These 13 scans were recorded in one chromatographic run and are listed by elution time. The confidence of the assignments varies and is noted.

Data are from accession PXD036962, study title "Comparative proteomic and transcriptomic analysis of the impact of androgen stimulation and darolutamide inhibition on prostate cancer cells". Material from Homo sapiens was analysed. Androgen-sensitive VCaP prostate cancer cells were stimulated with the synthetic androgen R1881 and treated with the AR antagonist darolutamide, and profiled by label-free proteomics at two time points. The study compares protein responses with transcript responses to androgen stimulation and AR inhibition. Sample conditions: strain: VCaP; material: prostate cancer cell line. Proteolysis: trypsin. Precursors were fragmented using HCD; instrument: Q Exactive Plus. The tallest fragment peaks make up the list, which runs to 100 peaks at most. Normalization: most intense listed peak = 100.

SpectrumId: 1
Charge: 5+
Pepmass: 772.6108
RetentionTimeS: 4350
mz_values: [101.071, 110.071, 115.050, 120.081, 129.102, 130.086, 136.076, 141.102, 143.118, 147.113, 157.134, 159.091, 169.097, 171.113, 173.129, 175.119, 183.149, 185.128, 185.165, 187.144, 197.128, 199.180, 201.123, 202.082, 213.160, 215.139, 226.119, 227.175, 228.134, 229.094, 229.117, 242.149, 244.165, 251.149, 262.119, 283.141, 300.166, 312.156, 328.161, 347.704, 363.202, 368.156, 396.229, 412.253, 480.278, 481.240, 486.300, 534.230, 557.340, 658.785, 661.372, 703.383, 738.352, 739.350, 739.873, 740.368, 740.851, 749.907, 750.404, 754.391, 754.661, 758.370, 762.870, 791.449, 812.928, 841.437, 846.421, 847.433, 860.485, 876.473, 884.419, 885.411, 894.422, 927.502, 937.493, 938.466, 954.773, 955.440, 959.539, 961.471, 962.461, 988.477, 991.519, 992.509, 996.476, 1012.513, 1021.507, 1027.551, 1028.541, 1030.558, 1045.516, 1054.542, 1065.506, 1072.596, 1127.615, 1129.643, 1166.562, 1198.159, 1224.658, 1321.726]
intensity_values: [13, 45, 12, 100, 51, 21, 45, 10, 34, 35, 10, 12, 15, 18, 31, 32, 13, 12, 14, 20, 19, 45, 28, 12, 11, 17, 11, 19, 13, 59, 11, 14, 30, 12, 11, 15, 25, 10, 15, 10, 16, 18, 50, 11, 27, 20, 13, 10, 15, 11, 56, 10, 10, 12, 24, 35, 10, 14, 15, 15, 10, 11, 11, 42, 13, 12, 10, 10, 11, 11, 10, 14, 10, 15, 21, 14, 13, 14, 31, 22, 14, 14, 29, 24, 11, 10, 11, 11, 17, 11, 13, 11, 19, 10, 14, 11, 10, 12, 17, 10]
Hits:
1. GGNVGINSFGFGGSNVHIILRPN[Deamidated]TQPPPAPAPHATLPR, probability 25%
2. GGNVGINSFGFGGSNVHIILRPNTQ[Deamidated]PPPAPAPHATLPR, probability 5%
Matched peaks for the first candidate: y1 = 175.119; y4 = 486.300; y5 = 557.340; y6++ = 347.704; y7 = 791.449; y7++ = 396.229; y9 = 959.539; y9++ = 480.278; y11 = 1127.615; y13 = 1321.726; y13++ = 661.372; y21++ = 1129.643; y22++ = 1198.159; b2 = 115.050; b3 = 229.094; b4 = 328.161; b9 = 846.421; b5-NH3 = 368.156; b6-NH3 = 481.240; b10-H2O = 885.411; a4 = 300.166; int GGS = 202.082; int GFG = 262.119; int PPPA = 363.202; immonium Q = 101.071; immonium H = 110.071; immonium F = 120.081

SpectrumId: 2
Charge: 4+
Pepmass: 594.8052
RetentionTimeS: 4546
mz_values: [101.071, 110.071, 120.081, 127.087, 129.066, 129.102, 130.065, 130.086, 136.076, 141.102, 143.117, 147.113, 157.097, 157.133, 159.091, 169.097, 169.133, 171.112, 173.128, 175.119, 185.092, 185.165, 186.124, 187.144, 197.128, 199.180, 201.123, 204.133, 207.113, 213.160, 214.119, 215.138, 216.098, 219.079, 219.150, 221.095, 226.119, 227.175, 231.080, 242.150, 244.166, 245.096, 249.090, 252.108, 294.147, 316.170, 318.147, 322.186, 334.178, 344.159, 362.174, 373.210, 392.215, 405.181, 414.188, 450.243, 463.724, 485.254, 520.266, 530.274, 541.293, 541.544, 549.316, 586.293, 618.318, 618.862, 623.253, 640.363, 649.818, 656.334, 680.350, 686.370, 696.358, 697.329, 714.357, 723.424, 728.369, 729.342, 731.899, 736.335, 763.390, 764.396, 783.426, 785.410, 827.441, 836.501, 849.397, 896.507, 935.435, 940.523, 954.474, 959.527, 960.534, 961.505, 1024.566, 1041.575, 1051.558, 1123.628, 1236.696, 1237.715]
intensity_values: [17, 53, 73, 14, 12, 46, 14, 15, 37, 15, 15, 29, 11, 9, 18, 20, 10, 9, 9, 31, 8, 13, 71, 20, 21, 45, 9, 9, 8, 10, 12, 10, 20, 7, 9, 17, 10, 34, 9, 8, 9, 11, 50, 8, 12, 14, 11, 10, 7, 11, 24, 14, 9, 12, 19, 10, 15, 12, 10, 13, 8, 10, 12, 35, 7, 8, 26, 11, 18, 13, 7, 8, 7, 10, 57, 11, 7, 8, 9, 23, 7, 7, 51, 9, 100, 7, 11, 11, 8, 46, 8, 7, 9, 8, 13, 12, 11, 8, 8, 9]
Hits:
1. NHQNEIIAM[Oxidation]AALVHHSFALDK via the M+1 peak, probability 50%
Matched peaks: y1 = 147.113; y6 = 680.350; y8 = 954.474; y13++ = 728.369; b2 = 252.108; b5 = 623.253; b6 = 736.335; b14+++ = 520.266; y1-H2O = 129.102; y1-NH3 = 130.086; immonium Q = 101.071; immonium H = 110.071; immonium F = 120.081

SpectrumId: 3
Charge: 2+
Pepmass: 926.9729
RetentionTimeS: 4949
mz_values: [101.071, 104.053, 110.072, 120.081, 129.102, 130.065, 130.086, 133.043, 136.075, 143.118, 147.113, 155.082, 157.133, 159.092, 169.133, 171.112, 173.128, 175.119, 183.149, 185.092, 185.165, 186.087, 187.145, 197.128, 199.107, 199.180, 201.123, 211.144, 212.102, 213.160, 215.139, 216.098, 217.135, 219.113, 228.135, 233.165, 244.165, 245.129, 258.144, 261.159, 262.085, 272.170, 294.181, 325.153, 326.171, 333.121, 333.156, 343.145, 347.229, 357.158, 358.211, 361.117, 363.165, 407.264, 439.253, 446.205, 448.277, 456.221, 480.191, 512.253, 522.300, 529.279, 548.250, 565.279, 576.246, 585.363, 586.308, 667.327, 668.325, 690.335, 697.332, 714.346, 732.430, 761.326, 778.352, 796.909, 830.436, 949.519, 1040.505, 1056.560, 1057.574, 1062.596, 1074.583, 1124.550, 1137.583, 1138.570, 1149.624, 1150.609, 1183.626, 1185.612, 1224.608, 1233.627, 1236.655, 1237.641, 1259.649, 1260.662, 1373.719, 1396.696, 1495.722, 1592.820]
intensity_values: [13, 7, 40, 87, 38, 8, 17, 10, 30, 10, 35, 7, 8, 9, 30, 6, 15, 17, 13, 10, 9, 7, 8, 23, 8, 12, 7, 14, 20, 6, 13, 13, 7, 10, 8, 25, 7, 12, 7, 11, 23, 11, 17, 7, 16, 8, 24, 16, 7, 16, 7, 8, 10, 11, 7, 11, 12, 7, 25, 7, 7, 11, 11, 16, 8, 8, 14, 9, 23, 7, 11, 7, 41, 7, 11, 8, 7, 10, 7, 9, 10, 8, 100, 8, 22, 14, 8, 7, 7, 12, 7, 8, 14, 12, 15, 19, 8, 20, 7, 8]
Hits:
1. FANM[Oxidation]LGQPGSTPLDLFK via the M+1 peak, probability 99%
Calculated monoisotopic mass: 1850.9237 Da
From protein: Pre-mRNA-processing factor 40 homolog B (PRPF40B, Q6NWY9)
Matched peaks: y1 = 147.113; y2 = 294.181; y3 = 407.264; y6 = 732.430; y10 = 1074.583; y12 = 1259.649; b2 = 219.113; b3 = 333.156; b4 = 480.191; b7 = 778.352; y1-H2O = 129.102; y1-NH3 = 130.086; y10-H2O = 1056.560; y10-NH3++ = 529.279; y11-NH3 = 1185.612; b5-NH3 = 576.246; b7-NH3 = 761.326; int PLD = 326.171; int ANM[Oxidation] = 333.121; int PLDL = 439.253; int ANM[Oxidation]L = 446.205; immonium Q = 101.071; immonium M = 104.053; immonium F = 120.081; y12 isotope = 1260.662

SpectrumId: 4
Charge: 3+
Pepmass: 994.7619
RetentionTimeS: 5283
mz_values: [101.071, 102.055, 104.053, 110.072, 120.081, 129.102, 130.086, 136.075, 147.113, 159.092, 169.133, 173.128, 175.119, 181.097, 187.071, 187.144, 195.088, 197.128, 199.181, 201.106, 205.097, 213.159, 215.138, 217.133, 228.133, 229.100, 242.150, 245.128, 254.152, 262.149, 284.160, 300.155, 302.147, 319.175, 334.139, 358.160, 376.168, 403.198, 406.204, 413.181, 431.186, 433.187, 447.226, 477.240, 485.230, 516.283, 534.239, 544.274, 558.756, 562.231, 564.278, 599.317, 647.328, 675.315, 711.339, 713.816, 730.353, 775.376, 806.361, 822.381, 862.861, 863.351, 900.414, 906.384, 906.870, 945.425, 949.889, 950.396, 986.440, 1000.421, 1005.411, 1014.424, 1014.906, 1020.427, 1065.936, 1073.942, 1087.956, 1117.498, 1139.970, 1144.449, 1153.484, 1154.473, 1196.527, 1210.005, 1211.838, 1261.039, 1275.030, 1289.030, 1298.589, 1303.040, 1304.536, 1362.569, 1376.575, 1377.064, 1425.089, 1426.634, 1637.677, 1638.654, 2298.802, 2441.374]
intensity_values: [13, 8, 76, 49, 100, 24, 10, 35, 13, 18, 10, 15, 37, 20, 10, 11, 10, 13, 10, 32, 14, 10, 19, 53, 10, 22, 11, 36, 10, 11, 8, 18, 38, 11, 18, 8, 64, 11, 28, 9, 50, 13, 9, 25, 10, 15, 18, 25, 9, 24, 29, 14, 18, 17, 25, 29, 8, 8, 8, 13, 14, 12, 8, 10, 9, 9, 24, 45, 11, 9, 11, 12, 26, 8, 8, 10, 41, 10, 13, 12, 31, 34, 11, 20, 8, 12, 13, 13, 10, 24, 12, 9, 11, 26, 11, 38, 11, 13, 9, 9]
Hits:
1. MPFGELMFESSSSCGWVHGVCFSASGSR, probability 90%
Calculated monoisotopic mass: 2981.2605 Da
Mass error: +1.1 ppm
From protein: Actin-related protein 2/3 complex subunit 1B (ARPC1B, O15143)
Matched peaks: y1 = 175.119; y2 = 262.149; y3 = 319.175; y4 = 406.204; y5 = 477.240; y6 = 564.278; y7 = 711.339; y22++ = 1154.473; b2 = 229.100; b3 = 376.168; b4 = 433.187; b5 = 562.231; b6 = 675.315; b7 = 806.361; b22++ = 1210.005; b24++ = 1289.030; y2-NH3 = 245.128; y3-NH3 = 302.147; b3-H2O = 358.160; a2 = 201.106; a5 = 534.239; int GEL = 300.155; int FGE = 334.139; int FGEL = 447.226; int PFGEL = 544.274; immonium E = 102.055; immonium M = 104.053; immonium H = 110.072; immonium F = 120.081; immonium W = 159.092

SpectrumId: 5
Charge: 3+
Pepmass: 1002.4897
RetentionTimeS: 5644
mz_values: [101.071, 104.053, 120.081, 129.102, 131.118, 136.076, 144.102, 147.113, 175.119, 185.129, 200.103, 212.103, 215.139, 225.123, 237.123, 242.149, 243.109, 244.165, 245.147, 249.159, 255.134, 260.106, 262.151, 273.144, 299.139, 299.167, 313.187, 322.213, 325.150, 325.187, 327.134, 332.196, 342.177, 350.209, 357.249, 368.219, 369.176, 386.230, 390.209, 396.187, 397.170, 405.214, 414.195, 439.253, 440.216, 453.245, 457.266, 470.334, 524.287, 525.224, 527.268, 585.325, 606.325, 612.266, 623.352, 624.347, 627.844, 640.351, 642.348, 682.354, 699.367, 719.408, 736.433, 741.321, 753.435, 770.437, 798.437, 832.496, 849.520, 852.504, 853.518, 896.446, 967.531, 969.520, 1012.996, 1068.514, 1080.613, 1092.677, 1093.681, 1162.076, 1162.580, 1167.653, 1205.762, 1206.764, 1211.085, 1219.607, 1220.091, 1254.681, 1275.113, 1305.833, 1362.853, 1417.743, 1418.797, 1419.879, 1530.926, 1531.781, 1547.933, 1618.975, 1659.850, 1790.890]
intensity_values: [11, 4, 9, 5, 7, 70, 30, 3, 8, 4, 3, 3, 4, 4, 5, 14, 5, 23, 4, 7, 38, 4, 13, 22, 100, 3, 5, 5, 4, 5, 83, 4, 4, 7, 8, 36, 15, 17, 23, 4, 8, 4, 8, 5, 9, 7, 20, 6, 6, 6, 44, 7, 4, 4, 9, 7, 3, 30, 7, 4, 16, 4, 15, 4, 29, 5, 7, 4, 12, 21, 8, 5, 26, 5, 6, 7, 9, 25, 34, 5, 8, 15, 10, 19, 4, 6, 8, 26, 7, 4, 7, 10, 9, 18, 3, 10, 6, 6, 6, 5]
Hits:
1. YYIQN[Deamidated]GIQSFMQNYSSIDVLLHQSR, probability 95%
Calculated monoisotopic mass: 3004.4389 Da
Mass error: +2.8 ppm
From protein: DNA-dependent protein kinase catalytic subunit (PRKDC, P78527)
Matched peaks: y1 = 175.119; y2 = 262.151; y3 = 390.209; y4 = 527.268; y5 = 640.351; y6 = 753.435; y7 = 852.504; y8 = 967.531; y9 = 1080.613; y10 = 1167.653; y11 = 1254.681; y11++ = 627.844; y12 = 1417.743; y13 = 1531.781; y14 = 1659.850; y15 = 1790.890; y17++ = 1012.996; y20++ = 1162.076; b2 = 327.134; b3 = 440.216; y4-H2O++ = 255.134; y6-H2O++ = 368.219; y21-NH3++ = 1211.085; y22-NH3++ = 1275.113; a2 = 299.139; int IQ = 242.149; int QN = 243.109; int MQ = 260.106; int YIQ = 405.214; int IQN[Deamidated]G = 414.195; immonium Q = 101.071; immonium M = 104.053; immonium F = 120.081; immonium Y = 136.076; y20++ isotope = 1162.580

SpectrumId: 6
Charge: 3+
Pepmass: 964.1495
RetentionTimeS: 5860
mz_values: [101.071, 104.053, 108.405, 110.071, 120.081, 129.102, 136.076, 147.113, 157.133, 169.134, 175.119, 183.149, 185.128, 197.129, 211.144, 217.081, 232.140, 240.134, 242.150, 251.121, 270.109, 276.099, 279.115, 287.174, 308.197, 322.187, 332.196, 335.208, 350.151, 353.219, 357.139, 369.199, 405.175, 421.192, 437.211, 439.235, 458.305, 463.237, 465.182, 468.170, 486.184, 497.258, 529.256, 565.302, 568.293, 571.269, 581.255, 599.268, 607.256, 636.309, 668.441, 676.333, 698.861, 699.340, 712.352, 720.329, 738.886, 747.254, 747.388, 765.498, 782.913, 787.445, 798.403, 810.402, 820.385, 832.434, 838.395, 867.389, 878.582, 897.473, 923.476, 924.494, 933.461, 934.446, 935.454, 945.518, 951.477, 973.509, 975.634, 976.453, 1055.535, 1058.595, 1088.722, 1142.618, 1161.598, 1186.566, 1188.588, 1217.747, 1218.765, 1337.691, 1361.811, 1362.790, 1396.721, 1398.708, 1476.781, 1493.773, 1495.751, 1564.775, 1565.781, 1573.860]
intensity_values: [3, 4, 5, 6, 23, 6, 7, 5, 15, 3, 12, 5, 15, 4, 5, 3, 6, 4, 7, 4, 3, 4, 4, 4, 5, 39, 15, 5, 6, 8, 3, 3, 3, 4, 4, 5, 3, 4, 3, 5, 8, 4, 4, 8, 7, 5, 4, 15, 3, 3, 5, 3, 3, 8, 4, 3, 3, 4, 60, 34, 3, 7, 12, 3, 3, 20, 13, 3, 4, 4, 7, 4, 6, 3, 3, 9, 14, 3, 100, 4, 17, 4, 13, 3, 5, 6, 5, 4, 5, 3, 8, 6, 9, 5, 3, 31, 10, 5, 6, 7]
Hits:
1. AIFMADAFSELQAPPLMGTVVMAQGHR via the M+2 peak, probability 95%
Calculated monoisotopic mass: 2887.4183 Da
From protein: MAD2L1-binding protein (MAD2L1BP, Q15013)
Matched peaks: y1 = 175.119; y3 = 369.199; y4 = 497.258; y5 = 568.293; y6 = 699.340; y7 = 798.403; y8 = 897.473; y10 = 1055.535; y13 = 1396.721; y13++ = 698.861; y14 = 1493.773; y14++ = 747.388; y15++ = 782.913; b2 = 185.128; b3 = 332.196; b4 = 463.237; b7 = 720.329; a2 = 157.133; int PPL = 308.197; int FMA = 350.151; int ADAF = 405.175; int PPLM = 439.235; int FMAD = 465.182; immonium Q = 101.071; immonium M = 104.053; immonium H = 110.071; immonium F = 120.081

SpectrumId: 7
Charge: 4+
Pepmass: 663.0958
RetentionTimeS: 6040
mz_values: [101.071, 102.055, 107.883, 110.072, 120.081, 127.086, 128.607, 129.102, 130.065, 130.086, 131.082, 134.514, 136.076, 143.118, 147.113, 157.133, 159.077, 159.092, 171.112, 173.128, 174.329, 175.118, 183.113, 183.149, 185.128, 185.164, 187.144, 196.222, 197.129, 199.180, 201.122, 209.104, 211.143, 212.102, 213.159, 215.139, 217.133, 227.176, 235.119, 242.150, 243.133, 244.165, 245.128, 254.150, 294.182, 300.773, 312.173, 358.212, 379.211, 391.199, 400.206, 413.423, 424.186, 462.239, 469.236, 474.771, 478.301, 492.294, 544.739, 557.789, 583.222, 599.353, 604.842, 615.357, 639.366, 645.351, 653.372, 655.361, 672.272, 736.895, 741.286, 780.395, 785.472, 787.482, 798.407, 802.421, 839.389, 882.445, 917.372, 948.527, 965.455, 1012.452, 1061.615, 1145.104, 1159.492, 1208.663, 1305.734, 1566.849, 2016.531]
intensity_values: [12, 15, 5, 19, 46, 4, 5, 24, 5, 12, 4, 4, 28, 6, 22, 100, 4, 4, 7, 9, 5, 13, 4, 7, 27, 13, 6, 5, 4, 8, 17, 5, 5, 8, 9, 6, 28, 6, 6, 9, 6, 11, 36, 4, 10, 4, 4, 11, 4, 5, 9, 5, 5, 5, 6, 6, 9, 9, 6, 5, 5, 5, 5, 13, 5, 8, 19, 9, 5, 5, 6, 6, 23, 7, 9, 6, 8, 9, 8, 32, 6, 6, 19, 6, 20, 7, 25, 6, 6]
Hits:
1. ALGTASHSMSASLEPFLYGLHALFK via the M+1 peak, probability 90%
Calculated monoisotopic mass: 2647.3468 Da
From protein: Pecanex-like protein 3 (PCNX3, Q9H6A9)
Matched peaks: y1 = 147.113; y2 = 294.182; y4 = 478.301; y5 = 615.357; y7 = 785.472; y8 = 948.527; y8++ = 474.771; y9 = 1061.615; y10++ = 604.842; y11 = 1305.734; y11++ = 653.372; b2 = 185.128; b3 = 242.150; y1-H2O = 129.102; y1-NH3 = 130.086; a2 = 157.133; int GT-CO = 131.082; int LG-CO = 143.118; int GT = 159.077; int LG = 171.112; int SL-CO = 173.128; int SL-H2O = 183.113; int SL = 201.122; int HA = 209.104; int LE-CO = 215.139; int PF-CO = 217.133; int LE = 243.133; int PF = 245.128; int PFL = 358.212; int GLHA = 379.211; immonium E = 102.055; immonium H = 110.072; immonium F = 120.081; immonium Y = 136.076

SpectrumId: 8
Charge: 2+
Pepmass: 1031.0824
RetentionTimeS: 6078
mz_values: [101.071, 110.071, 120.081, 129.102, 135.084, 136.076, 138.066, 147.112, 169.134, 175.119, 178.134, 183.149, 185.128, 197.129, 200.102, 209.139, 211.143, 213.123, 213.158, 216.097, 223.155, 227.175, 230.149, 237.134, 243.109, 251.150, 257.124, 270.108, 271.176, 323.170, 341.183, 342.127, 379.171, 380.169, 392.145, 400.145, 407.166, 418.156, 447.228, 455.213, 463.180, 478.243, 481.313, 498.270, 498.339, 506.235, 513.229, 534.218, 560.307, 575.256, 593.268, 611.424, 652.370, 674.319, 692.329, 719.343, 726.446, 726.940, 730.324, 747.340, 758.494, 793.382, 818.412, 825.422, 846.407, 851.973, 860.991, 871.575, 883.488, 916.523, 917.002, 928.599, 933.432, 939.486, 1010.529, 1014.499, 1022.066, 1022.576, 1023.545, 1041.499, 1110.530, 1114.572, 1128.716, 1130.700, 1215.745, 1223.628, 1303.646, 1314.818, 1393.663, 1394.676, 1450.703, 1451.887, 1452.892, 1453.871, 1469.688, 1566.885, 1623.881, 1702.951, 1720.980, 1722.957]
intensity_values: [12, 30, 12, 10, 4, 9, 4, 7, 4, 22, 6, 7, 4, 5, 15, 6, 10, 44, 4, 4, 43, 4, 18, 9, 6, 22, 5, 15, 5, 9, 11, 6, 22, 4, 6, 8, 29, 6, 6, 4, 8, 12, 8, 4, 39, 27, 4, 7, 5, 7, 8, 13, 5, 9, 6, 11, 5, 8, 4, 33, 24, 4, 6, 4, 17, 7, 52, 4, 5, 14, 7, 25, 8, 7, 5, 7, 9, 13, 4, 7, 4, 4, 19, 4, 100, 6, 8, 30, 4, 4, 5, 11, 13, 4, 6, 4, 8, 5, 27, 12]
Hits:
1. [Formyl]-IAQPGDHVSVTGIFLPILR, probability 80%
Matched peaks: y1 = 175.119; y4 = 498.339; y5 = 611.424; y6 = 758.494; y7 = 871.575; y8 = 928.599; y10 = 1128.716; y11 = 1215.745; y12 = 1314.818; y13 = 1451.887; y13++ = 726.446; y14 = 1566.885; y16 = 1720.980; y16++ = 860.991; b2 = 213.123; b3 = 341.183; b7 = 747.340; b8 = 846.407; b9 = 933.432; b13 = 1303.646; y2-NH3 = 271.176; y4-NH3 = 481.313; y16-H2O = 1702.951; y16-H2O++ = 851.973; b3-H2O = 323.170; b7-NH3 = 730.324; b10-H2O = 1014.499; a2 = 185.128; a7 = 719.343; a8 = 818.412; precursor-H2O++ = 1022.066; precursor-NH3++ = 1022.576; int LP-CO = 183.149; int AQ = 200.102; int HV-CO = 209.139; int LP = 211.143; int IL = 227.175; int HV = 237.134; int PGD = 270.108; int PGDH = 407.166; int PGDHV = 506.235; int PGDHVS = 593.268; immonium Q = 101.071; immonium H = 110.071; immonium F = 120.081; y13 isotope = 1452.892

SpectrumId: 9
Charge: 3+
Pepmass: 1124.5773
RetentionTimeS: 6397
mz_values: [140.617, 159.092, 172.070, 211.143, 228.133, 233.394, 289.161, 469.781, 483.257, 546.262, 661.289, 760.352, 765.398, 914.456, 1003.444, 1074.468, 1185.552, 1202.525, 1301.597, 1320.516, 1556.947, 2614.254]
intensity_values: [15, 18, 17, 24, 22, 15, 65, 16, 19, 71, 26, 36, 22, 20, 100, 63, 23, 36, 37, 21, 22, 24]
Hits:
1. GNTPLWLAANGGHLDVVQLLVQAGADVDAADNR via the M+1 peak, probability 55%
2. GNTPLWLAAN[Deamidated]GGHLDVVQLLVQAGADVDAADNR, probability 35%
From protein: Ankyrin repeat domain-containing protein 17 (ANKRD17, O75179)
Matched peaks for the first candidate: y2 = 289.161; y5 = 546.262; y6 = 661.289; y7 = 760.352; y10 = 1003.444; y11 = 1074.468; y12 = 1202.525; y13 = 1301.597; b2 = 172.070; b5 = 483.257; b7-NH3 = 765.398; int PL = 211.143; int VQ = 228.133; immonium W = 159.092

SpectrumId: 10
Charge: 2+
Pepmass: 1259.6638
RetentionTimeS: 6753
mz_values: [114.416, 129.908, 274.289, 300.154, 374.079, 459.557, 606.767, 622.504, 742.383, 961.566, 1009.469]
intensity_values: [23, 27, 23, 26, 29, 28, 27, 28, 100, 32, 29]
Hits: unidentified

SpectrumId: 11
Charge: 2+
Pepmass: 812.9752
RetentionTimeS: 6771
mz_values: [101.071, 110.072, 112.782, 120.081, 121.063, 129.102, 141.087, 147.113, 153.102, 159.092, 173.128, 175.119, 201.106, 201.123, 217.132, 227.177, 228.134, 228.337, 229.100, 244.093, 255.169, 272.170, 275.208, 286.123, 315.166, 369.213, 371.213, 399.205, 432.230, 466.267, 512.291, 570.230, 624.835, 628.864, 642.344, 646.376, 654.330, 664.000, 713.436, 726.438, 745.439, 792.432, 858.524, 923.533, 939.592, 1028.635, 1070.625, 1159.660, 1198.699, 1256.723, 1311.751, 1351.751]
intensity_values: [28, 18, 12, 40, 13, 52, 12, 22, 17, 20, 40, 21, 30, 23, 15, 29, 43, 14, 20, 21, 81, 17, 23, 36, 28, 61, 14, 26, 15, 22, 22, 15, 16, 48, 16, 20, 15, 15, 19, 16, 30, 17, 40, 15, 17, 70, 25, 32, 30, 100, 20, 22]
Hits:
1. [Formyl]-IINPMGLLVEELKK, probability 90%
Calculated monoisotopic mass: 1623.9270 Da
Mass error: +5.5 ppm
From protein: Large ribosomal subunit protein mL44 (MRPL44, Q9H9J2)
Matched peaks: y1 = 147.113; y2 = 275.208; y5 = 646.376; y6 = 745.439; y7 = 858.524; y9 = 1028.635; y10 = 1159.660; y11 = 1256.723; y11++ = 628.864; b2 = 255.169; b3 = 369.213; b4 = 466.267; b6 = 654.330; y1-H2O = 129.102; a2 = 227.177; int PM-CO = 201.106; int IN = 228.134; int PM = 229.100; int PMG = 286.123; int PMGL = 399.205; int PMGLL = 512.291

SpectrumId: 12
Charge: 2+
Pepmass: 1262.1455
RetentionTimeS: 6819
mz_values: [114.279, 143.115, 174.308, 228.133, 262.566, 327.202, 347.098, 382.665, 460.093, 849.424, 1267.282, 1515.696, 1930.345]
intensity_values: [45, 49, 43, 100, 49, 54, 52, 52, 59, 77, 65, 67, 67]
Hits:
1. LNVWVALLNLEN[Deamidated]MYGSQESLTK, probability 30%
2. LNVWVALLN[Deamidated]LENMYGSQESLTK, probability 25%
Matched peaks for the first candidate: y8 = 849.424; b2 = 228.133; b3 = 327.202

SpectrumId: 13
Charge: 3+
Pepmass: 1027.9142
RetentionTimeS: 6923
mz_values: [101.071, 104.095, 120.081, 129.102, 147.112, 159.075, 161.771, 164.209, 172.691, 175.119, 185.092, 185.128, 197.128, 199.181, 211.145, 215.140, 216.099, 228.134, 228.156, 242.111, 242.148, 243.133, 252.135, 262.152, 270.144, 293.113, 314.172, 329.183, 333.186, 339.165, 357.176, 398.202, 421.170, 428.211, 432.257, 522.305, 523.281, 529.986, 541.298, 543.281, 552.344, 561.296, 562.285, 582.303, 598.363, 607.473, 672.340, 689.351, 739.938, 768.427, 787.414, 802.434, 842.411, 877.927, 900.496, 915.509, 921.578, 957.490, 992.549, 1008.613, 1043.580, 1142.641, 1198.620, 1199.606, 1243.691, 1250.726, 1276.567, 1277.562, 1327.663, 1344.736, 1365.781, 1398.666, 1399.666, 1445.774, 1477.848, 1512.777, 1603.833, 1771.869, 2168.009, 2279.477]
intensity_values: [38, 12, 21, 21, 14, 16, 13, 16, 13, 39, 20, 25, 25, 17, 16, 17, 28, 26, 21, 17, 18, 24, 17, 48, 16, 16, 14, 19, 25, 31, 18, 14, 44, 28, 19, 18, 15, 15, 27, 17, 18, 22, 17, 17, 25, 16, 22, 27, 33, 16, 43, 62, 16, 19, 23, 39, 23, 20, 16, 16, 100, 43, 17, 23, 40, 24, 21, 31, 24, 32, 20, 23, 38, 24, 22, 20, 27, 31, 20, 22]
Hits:
1. SQILRPLLSLEN[Deamidated]LGTTTTVQLLQEVASR, probability 75%
2. SQILRPLLSLENLGTTTTVQLLQEVASR via the M+1 peak, probability 15%
From protein: Alsin (ALS2, Q96Q42)
Matched peaks for the first candidate: y1 = 175.119; y2 = 262.152; y3 = 333.186; y4 = 432.257; y5 = 561.296; y6 = 689.351; y7 = 802.434; y8 = 915.509; y9 = 1043.580; y9++ = 522.305; y10 = 1142.641; y11 = 1243.691; y12 = 1344.736; y13 = 1445.774; y15 = 1603.833; b2 = 216.099; b3 = 329.183; b5 = 598.363; b8 = 921.578; b9 = 1008.613; b11 = 1250.726; b12 = 1365.781; b13++ = 739.938; b14++ = 768.427; y5-H2O = 543.281; y6-NH3 = 672.340; b10-H2O++ = 552.344; int GT = 159.075; int PL = 211.145; int VQ = 228.134; int QI = 242.148; int LE = 243.133; int QEV-H2O = 339.165; int QEV = 357.176; int QEVA = 428.211; immonium Q = 101.071